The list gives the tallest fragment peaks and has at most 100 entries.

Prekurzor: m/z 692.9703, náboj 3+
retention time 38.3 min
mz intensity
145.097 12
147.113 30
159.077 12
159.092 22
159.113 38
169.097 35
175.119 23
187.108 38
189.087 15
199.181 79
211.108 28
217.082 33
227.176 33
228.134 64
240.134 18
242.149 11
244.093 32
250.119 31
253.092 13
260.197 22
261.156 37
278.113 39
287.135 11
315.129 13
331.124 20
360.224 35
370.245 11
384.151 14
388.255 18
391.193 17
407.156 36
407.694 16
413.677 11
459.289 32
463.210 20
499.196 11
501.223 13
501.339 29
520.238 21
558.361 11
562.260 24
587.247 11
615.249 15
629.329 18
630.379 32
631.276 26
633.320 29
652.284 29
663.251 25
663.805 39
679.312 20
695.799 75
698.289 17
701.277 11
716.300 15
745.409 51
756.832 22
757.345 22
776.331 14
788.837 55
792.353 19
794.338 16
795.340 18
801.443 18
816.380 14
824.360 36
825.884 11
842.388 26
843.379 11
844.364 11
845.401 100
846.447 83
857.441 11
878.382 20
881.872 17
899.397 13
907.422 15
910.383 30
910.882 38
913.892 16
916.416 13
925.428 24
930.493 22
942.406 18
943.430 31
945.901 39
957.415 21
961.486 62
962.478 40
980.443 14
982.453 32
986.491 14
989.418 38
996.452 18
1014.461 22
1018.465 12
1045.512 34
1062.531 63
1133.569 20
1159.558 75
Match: VSAGDAWSSSM[+15.9949]HPDIESER, probability 99%
Mods: oxidation on M11; Calculated mass: 2075.8854 Da; Backbone bonds with an ion: 14 of 18; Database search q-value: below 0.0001; Protein's organism: Bos taurus
Fragment ions: W immonium = 159.092, a2 = 159.113, b2-H2O = 169.097, y1 = 175.119, b2 = 187.108, b3-H2O = 240.134, int AGD = 244.093, y2-NH3 = 287.135, int AGDA = 315.129, int SAGD = 331.124, y3 = 391.193, y4 = 520.238, y5 = 633.320, y11++ = 652.284, y12-CH4SO++ = 663.805, y12++ = 695.799, y13++ = 788.837, y14-CH4SO++ = 792.353, y14++ = 824.360, y7 = 845.401, y16-CH4SO++ = 878.382, y15++ = 881.872, y16++ = 910.383, y16++ M+1 = 910.882, y17++ = 945.901, y18-CH4SO++ = 957.415, y8 = 982.453, y18++ = 989.418
Likely interfering peptide: VQAQHDYTATDTDELQLK, 3+, precursor 692.67. Ions: y1 = 147.113, b2 = 228.134, y2 = 260.197, y3 = 388.255, y4 = 501.339, y5 = 630.379, b6 = 679.312, y6 = 745.409, b8 = 943.430, y8 = 961.486, b9 = 1014.461, y9 = 1062.531, y10 = 1133.569

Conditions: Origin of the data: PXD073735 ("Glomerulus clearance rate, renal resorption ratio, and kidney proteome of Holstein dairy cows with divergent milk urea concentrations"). Taxon: Bos taurus. Recorded for this sample: strain: German Holstein; material: kidney cortex and medulla; medium: total mixed ration, 15% crude protein. Digestion protease: trypsin. Instrument: Q Exactive HF.